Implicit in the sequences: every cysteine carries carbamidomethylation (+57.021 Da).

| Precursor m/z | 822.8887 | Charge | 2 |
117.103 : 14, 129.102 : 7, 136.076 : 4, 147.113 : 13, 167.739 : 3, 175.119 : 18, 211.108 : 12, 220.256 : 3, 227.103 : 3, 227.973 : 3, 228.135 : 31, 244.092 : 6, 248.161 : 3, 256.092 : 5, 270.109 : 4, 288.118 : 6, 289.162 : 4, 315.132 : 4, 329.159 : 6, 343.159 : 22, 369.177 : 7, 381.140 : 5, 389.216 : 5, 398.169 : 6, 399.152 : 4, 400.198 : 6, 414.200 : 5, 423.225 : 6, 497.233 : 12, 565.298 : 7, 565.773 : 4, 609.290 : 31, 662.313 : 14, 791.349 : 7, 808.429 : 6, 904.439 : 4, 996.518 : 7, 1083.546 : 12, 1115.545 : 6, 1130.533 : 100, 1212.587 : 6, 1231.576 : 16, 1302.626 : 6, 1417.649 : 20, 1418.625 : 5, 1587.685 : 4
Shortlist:
1. VQDATPEIESADVDR (99%)
Modified residues: none | Precursor error: -0.6 ppm | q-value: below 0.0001 | Protein: TonB family protein (MXAN_1919, Q1DB10) | Protein's organism: Myxococcus xanthus | Neutral mass: 1643.763 Da | Order not fixed by the main ion series: V1-Q2, P6-E7, S10-D12, V13-D14
Labelled peaks: 175.119 y1, 211.108 b2-NH3, 227.103 internal-PE, 228.135 b2, 244.092 internal-QD, 270.109 internal-DAT-H2O, 288.118 internal-DAT, 315.132 internal-QDA, 343.159 b3, 389.216 y3, 414.200 b4, 497.233 b5-H2O, 565.773 y10++, 662.313 y6, 791.349 y7, 904.439 y8, 1130.533 y10, 1231.576 y11, 1302.626 y12, 1417.649 y13

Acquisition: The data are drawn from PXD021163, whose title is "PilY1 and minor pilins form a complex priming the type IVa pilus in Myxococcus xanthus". Sample: Myxococcus xanthus DK 1622. Conditions of this sample: strain: DK1622 derivative. Peptides were generated by digestion with trypsin. The data come from Q Exactive.